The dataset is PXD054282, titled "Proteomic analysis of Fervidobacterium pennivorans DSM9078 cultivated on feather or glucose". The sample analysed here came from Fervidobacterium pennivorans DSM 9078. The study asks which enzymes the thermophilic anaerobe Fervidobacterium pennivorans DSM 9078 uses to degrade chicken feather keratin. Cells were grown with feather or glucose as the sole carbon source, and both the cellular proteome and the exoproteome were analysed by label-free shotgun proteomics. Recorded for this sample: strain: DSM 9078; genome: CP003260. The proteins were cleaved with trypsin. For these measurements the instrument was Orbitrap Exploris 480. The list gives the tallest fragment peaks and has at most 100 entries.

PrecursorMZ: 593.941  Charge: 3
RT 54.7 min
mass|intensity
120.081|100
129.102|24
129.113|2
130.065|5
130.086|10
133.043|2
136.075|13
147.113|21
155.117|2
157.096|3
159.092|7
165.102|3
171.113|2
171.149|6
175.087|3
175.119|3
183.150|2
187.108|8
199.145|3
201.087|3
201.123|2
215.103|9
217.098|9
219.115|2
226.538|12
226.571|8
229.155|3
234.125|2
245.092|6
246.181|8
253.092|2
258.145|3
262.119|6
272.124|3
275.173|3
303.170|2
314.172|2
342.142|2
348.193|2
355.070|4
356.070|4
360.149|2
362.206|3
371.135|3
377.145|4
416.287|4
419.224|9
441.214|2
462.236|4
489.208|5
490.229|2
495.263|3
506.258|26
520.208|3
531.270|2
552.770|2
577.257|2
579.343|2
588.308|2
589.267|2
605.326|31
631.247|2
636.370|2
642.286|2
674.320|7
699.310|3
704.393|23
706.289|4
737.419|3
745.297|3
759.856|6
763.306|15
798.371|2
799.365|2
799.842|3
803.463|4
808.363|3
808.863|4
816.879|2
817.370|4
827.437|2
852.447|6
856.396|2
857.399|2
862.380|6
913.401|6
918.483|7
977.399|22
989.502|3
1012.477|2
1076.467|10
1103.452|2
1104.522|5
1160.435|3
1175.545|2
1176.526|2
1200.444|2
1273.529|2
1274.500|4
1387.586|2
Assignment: FNGNGWDHDTGYGLVK (0.99)
Intensity explained: 40% | Neutral mass: 1778.801 Da | Cleavage: one end was not made by the enzyme | Order taken from the database: G3-N4, G5-W6, G13-L14
Marked peaks:
120.081,F immonium
129.102,y1-H2O
130.086,y1-NH3
136.075,Y immonium
147.113,y1
159.092,W immonium
229.155,y2-NH3
234.125,a2
245.092,b2-NH3
246.181,y2
262.119,b2
416.287,y4
495.263,y9++
552.770,y10++
579.343,y5
636.370,y6
674.320,y12++
737.419,y7
759.856,y14++
816.879,y15++
852.447,y8
989.502,y9
1104.522,y10